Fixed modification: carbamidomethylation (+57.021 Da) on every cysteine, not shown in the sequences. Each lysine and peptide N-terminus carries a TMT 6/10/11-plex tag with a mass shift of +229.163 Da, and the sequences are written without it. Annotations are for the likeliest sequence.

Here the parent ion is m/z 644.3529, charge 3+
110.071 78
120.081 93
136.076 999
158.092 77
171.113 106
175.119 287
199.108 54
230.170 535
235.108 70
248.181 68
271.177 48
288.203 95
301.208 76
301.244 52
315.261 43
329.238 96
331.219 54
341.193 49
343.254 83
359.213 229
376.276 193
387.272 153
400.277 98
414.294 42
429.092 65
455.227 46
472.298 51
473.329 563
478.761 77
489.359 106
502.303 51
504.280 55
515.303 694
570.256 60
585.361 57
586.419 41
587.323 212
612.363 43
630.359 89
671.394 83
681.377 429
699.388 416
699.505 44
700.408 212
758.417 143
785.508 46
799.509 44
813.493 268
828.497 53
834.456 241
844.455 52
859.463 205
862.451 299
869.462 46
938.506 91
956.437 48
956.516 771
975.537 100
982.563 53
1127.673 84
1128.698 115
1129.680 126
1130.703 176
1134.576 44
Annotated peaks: y1 (175.12); y2 (288.20); y3 (387.27); y4 (502.30); y5 (630.36); y6 (758.42); y7 (859.46); y8 (956.52); y8++ (478.76); b1 (329.24); b2 (400.28); b3 (515.30); b5 (699.39); b6 (862.45); b7 (975.54); y1-NH3 (158.09); y2-NH3 (271.18); y8-H2O (938.51); b5-H2O (681.38); a1 (301.24); a5 (671.39); a6 (834.46); int(PT-CO) (171.11); int(PT) (199.11); int(PTQQ) (455.23); int(PTQQD) (570.26); Y immonium (136.08); intact tag (230.17)
Ranked matches:
- VADPSYLPTQQDVLR	99%
PTMs: only the fixed ones
Chemical formula: C83[13C]4H140N21[15N]O27
Theoretical neutral mass: 1930.0363 Da
Intensity explained: 63%
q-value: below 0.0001
Measured neutral mass: 1930.037 Da

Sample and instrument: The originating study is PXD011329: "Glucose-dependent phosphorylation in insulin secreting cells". This sample is of Rattus norvegicus origin. Sample conditions: strain: INS-1E; material: cell lysate; medium: Krebs-Ringer bicarbonate HEPES buffer; multiplexed conditions: high glucose 16.7 mM and low glucose 2.5 mM at 5, 30 and 60 min. The proteins had been digested by trypsin. Data acquired on LTQ Orbitrap Elite.